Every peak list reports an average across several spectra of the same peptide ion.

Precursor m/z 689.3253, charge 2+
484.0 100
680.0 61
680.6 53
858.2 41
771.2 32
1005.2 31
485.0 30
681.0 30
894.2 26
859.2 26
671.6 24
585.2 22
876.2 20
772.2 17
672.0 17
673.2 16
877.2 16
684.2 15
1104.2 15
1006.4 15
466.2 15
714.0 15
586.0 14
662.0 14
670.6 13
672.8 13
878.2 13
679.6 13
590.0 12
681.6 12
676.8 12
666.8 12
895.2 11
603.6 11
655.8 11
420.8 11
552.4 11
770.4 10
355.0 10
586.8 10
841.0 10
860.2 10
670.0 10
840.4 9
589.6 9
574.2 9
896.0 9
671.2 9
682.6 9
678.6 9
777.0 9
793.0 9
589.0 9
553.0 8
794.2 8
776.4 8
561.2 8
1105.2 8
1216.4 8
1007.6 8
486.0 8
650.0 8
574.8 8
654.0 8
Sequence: WSVFSGETPPDR (firm)
Mods: none
Share of listed intensity explained: 46%
Order taken from the database: W1-S2, P9-R12
What each peak is:
484.0 → y4
585.2 → y5
714.0 → y6
771.2 → y7
858.2 → y8
1005.2 → y9
1104.2 → y10
793.0 → b7
894.2 → b8
355.0 → b3-H2O
589.0 → b5-H2O
876.2 → b8-H2O
680.0 → prec-H2O 2+
485.0 → y4 iso1
772.2 → y7 iso1
859.2 → y8 iso1
895.2 → b8 iso1
1105.2 → y10 iso1

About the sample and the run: Sample species: Danio rerio. Fragmentation was done with CID. MS2 resolution: low (0.5 m/z tolerance).